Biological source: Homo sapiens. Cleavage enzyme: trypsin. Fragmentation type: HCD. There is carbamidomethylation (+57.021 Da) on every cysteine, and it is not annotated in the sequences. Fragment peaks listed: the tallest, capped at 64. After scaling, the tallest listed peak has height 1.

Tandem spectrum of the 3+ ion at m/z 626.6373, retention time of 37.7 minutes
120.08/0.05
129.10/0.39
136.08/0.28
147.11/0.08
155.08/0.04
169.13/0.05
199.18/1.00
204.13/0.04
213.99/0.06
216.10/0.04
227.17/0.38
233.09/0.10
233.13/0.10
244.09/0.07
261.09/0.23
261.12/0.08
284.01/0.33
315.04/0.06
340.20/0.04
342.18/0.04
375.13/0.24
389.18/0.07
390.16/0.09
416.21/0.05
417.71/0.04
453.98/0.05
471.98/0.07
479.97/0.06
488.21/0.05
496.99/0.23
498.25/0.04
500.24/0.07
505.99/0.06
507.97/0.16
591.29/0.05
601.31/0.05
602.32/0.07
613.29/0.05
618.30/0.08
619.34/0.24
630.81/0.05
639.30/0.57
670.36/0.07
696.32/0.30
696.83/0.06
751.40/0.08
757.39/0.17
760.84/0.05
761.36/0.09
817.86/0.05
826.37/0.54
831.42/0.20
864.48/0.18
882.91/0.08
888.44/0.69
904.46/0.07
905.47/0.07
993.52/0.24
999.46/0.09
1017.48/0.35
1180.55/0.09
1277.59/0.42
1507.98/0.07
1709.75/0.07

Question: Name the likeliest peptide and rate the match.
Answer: LLMENPYEGPDSQKEK
Chance of being right: 99%

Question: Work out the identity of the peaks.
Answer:
147.11,y1
619.34,y5
831.42,y7
416.21,y7++
888.44,y8
1017.48,y9
1180.55,y10
1277.59,y11
639.30,y11++
696.32,y12++
760.84,y13++
826.37,y14++
882.91,y15++
227.17,b2
601.31,b5
129.10,y1-H2O
602.32,y5-NH3
999.46,y9-H2O
500.24,y9-H2O++
817.86,y14-NH3++
340.20,b3-H2O
199.18,a2
155.08,internal GP
216.10,internal SQ
233.09,internal ME-CO
233.13,internal PY-CO
244.09,internal EN
261.09,internal ME
261.12,internal PY
375.13,internal MEN
390.16,internal PYE
488.21,internal LMEN
136.08,Y immonium

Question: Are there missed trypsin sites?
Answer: Yes; the enzyme missed 1, after K14.

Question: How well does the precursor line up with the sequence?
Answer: Theoretical m/z 626.6365; mass error +1.3 ppm.

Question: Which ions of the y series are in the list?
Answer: y1, y5, y7, y8, y9, y10, y11, y12, y13, y14 and y15.